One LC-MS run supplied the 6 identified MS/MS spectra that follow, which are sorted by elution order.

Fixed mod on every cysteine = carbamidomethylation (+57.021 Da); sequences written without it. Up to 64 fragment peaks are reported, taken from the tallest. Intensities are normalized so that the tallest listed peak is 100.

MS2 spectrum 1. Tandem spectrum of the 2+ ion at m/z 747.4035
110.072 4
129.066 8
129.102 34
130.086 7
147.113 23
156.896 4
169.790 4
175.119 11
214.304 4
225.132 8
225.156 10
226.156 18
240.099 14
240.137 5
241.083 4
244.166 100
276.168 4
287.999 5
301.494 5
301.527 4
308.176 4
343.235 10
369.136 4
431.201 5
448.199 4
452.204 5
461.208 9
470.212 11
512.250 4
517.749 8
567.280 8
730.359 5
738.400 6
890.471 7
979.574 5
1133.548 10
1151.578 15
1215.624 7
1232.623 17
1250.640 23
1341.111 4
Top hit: EQEKADHTIVVPK
Probability correct: 0.90
Assignments: y(2)+ at 244.166 | y(1)-H2O+ at 129.102 | y(1)+ at 147.113 | b(11)+ at 1250.640 | y(2)-H2O+ at 226.156 | b(11)-H2O+ at 1232.623 | b(10)+ at 1151.578 | b(2)-H2O+ at 240.099 | b(8)++ at 470.212 | y(3)+ at 343.235 | b(8)-H2O++ at 461.208 | b(10)-H2O++ at 567.280 | b(9)-H2O++ at 517.749 | y(1)-NH3+ at 130.086 | parent-H2O++ at 738.400 | b(2)-NH3+ at 241.083 | immonium H at 110.072

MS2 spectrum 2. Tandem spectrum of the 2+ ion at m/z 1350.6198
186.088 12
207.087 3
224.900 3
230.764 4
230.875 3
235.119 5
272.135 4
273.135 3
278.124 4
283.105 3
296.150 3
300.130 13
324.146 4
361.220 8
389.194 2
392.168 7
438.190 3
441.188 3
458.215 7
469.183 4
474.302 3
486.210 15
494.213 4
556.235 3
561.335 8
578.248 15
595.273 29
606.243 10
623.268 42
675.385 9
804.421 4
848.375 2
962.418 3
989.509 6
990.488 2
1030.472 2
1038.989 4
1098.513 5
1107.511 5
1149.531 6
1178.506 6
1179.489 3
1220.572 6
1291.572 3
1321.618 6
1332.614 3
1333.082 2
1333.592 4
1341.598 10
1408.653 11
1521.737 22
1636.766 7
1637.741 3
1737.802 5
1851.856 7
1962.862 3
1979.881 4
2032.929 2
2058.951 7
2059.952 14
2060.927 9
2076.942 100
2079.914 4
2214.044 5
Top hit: NANWHPQNTDLSTACGQENSISVR selected as M+1
Probability correct: 0.90
Assignments: y(19)+ at 2076.942 | b(5)+ at 623.268 | a(5)+ at 595.273 | y(14)+ at 1521.737 | b(4)+ at 486.210 | y(19)-NH3+ at 2059.952 | b(3)+ at 300.130 | b(2)+ at 186.088 | y(13)+ at 1408.653 | b(5)-NH3+ at 606.243 | parent-NH3++ at 1341.598 | y(6)+ at 675.385 | y(3)+ at 361.220 | y(5)+ at 561.335 | y(15)+ at 1636.766 | y(19)-H2O+ at 2058.951 | y(17)+ at 1851.856 | a(4)+ at 458.215 | y(11)+ at 1220.572 | y(10)+ at 1149.531 | b(10)+ at 1178.506 | y(12)+ at 1321.618 | y(9)+ at 989.509 | y(20)++ at 1107.511 | y(20)-H2O++ at 1098.513 | internal HP at 235.119 | y(20)+ at 2214.044 | y(16)+ at 1737.802 | y(19)++ at 1038.989 | b(4)-NH3+ at 469.183 | y(18)+ at 1979.881 | internal WH at 324.146 | a(3)+ at 272.135 | y(7)+ at 804.421 | internal WH-CO at 296.150 | internal PQNTD at 556.235 | y(18)-NH3+ at 1962.862 | b(3)-NH3+ at 283.105 | y(4)+ at 474.302 | b(11)+ at 1291.572 | internal NWH at 438.190 | b(8)+ at 962.418 | b(7)+ at 848.375 | y(19)-NH3++ at 1030.472

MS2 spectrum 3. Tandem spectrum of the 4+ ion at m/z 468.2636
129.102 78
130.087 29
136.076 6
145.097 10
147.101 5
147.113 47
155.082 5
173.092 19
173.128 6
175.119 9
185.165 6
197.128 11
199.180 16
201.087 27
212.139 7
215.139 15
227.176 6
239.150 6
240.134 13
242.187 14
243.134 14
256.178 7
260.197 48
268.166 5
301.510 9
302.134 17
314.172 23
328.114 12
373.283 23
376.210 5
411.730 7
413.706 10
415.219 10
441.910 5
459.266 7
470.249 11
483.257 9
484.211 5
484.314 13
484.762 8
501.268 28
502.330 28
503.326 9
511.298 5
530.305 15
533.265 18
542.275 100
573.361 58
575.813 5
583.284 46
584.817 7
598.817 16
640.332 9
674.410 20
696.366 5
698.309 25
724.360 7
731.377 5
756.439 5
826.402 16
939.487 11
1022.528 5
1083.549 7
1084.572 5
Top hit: GSLKDVRPDDLTAEIIK
Probability correct: 0.99
Assignments: b(10)++ at 542.275 | y(1)-H2O+ at 129.102 | y(5)+ at 573.361 | y(2)+ at 260.197 | y(1)+ at 147.113 | y(1)-NH3+ at 130.087 | b(5)+ at 501.268 | internal AE at 201.087 | internal AEI at 314.172 | y(3)+ at 373.283 | y(6)+ at 674.410 | internal TA at 173.092 | b(10)-H2O++ at 533.265 | internal TAE at 302.134 | b(11)++ at 598.817 | internal II-CO at 199.180 | internal LT at 215.139 | y(2)-H2O+ at 242.187 | internal EI at 243.134 | y(4)-H2O+ at 484.314 | b(3)-H2O+ at 240.134 | internal PDD at 328.114 | internal LT-H2O at 197.128 | internal TA-CO at 145.097 | internal LTAE at 415.219 | b(5)-H2O+ at 483.257 | b(12)-H2O++ at 640.332 | b(9)++ at 484.762 | b(10)+ at 1083.549 | internal VR at 256.178 | internal II at 227.176 | b(7)+ at 756.439 | internal TA-H2O at 155.082

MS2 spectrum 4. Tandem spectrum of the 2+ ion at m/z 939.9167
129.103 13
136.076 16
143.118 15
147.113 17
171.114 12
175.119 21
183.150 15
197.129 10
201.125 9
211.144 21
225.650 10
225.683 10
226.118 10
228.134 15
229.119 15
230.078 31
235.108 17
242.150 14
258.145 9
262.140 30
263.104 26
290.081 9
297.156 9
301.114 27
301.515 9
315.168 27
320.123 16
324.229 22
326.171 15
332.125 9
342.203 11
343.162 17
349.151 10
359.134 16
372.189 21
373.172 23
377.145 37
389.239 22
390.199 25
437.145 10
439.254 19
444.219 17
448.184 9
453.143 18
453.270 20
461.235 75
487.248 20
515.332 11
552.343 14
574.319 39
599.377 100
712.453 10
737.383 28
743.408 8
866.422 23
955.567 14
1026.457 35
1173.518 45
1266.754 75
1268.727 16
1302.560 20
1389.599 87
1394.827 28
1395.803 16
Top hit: FDGGISEFCEYLAQDK
Probability correct: 0.99
Assignments: y(11)+ at 1389.599 | y(4)+ at 461.235 | y(9)+ at 1173.518 | y(5)+ at 574.319 | b(4)+ at 377.145 | y(8)+ at 1026.457 | internal DGG at 230.078 | y(2)+ at 262.140 | y(6)+ at 737.383 | internal GGIS at 315.168 | b(2)+ at 263.104 | y(3)+ at 390.199 | y(7)+ at 866.422 | y(3)-NH3+ at 373.172 | y(3)-H2O+ at 372.189 | y(10)+ at 1302.560 | internal CEY at 453.143 | internal DGGI at 343.162 | a(2)+ at 235.108 | y(1)+ at 147.113 | b(4)-H2O+ at 359.134 | b(3)+ at 320.123 | immonium Y at 136.076 | internal GGI at 228.134 | y(1)-H2O+ at 129.103 | a(4)+ at 349.151 | internal IS at 201.125 | internal CE at 290.081 | internal GIS at 258.145
Further peaks fit a co-eluting peptide: VAAELGAPTILVNNAGVLR [z=2] - b(2)+ at 171.114 | y(1)+ at 175.119 | b(3)+ at 242.150 | y(5)+ at 515.332 | y(9)+ at 955.567 | y(12)+ at 1266.754

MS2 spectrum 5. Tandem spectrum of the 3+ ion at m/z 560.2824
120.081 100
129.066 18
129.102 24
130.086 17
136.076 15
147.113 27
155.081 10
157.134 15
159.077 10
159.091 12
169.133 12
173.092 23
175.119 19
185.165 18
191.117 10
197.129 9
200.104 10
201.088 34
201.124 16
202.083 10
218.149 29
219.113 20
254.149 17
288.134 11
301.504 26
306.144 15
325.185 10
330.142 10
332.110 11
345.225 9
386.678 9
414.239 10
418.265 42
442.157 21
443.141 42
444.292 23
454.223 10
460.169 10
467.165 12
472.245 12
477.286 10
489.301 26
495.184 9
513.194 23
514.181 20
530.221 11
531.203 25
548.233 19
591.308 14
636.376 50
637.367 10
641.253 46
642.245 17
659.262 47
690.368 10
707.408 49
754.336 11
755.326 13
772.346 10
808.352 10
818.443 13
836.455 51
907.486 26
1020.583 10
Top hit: QTDDAQLAEAFASLAK
Probability correct: 0.99
Assignments: immonium F at 120.081 | y(8)+ at 836.455 | y(6)+ at 636.376 | y(7)+ at 707.408 | b(6)+ at 659.262 | b(6)-H2O+ at 641.253 | y(4)+ at 418.265 | b(4)-NH3+ at 443.141 | internal AE at 201.088 | y(2)+ at 218.149 | y(1)+ at 147.113 | y(5)+ at 489.301 | y(9)+ at 907.486 | b(5)+ at 531.203 | y(1)-H2O+ at 129.102 | internal AE-CO at 173.092 | b(5)-H2O+ at 513.194 | b(4)-H2O+ at 442.157 | internal AF at 219.113 | b(5)-NH3+ at 514.181 | y(1)-NH3+ at 130.086 | y(2)-NH3+ at 201.124 | internal FAS at 306.144 | b(7)-NH3+ at 755.326 | y(8)-H2O+ at 818.443 | internal FAS-H2O at 288.134 | b(7)-H2O+ at 754.336 | internal TDD at 332.110 | b(4)+ at 460.169 | internal AF-CO at 191.117 | internal AS at 159.077 | b(7)+ at 772.346 | internal AQ at 200.104

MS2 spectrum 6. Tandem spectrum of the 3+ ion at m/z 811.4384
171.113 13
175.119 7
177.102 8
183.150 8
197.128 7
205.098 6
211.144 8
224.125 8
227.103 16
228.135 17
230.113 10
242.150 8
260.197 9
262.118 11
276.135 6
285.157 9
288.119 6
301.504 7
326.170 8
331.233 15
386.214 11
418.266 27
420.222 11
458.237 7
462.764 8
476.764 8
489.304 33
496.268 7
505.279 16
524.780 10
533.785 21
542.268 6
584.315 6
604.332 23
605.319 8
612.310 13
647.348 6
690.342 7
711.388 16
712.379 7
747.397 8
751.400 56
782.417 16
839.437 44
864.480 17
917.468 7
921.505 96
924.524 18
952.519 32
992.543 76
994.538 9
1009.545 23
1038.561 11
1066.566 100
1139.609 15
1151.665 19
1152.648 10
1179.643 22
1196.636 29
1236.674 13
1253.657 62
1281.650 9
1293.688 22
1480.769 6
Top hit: TQRPEVAGLGGLGGFAGLFDASALK
Probability correct: 0.99
Assignments: b(11)+ at 1066.566 | y(9)+ at 921.505 | y(10)+ at 992.543 | y(13)+ at 1253.657 | y(7)+ at 751.400 | b(8)+ at 839.437 | y(5)+ at 489.304 | b(9)+ at 952.519 | y(12)+ at 1196.636 | y(4)+ at 418.266 | b(10)+ at 1009.545 | y(6)+ at 604.332 | b(12)+ at 1179.643 | b(14)+ at 1293.688 | b(11)++ at 533.785 | a(9)+ at 924.524 | internal VAG at 228.135 | y(8)+ at 864.480 | b(10)++ at 505.279 | b(7)+ at 782.417 | b(6)+ at 711.388 | internal PE at 227.103 | y(3)+ at 331.233 | y(11)+ at 1139.609 | b(13)+ at 1236.674 | internal VA at 171.113 | b(5)+ at 612.310 | b(8)++ at 420.222 | b(3)+ at 386.214 | internal GGF at 262.118 | b(2)+ at 230.113 | b(11)-H2O++ at 524.780 | y(2)+ at 260.197 | internal GLGG at 285.157 | b(9)++ at 476.764 | internal PEV at 326.170 | internal GF-CO at 177.102 | b(16)-H2O++ at 747.397 | internal AGL at 242.150 | y(15)++ at 712.379 | b(10)-H2O++ at 496.268 | internal GFA at 276.135 | a(5)+ at 584.315 | internal GF at 205.098 | y(16)+ at 1480.769 | b(14)++ at 647.348

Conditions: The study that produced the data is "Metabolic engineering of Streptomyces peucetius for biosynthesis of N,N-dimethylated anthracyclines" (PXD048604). This sample is of Streptomyces peucetius subsp. caesius origin. The protein sample was treated with trypsin for digestion. Acquired on Q Exactive HF with HCD.